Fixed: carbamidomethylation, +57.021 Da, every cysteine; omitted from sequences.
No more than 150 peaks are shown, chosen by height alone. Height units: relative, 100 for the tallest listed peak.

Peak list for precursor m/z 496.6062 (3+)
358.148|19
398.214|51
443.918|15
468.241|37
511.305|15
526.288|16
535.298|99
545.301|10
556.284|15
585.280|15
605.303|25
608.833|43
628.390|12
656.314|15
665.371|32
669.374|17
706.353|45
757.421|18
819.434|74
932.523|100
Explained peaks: {"443.918": "y11^3", "468.241": "y4", "511.305": "internal LFHL", "526.288": "y9-18^2", "535.298": "y9^2", "556.284": "b5", "605.303": "y5", "608.833": "y10^2", "665.371": "y11^2", "669.374": "b6", "706.353": "y6", "819.434": "y7", "932.523": "y8"}
Top hit: SALFHLITHAYSK [99%]
Formula: C70H106N18O18 | Monoisotopic mass: 1486.7932 Da | Explained intensity: 79% | Backbone bonds with an ion: 8 of 12 | Organism: Arabidopsis thaliana | Neutral mass: 1486.797 Da

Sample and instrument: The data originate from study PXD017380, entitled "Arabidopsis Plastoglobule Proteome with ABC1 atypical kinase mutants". The sample was prepared from Arabidopsis thaliana. Sample conditions: strain: Col-0; time: 2.5 weeks growth; medium: soil, 16 hour photoperiod. Enzyme used for proteolysis: trypsin. For these measurements the instrument was Q Exactive.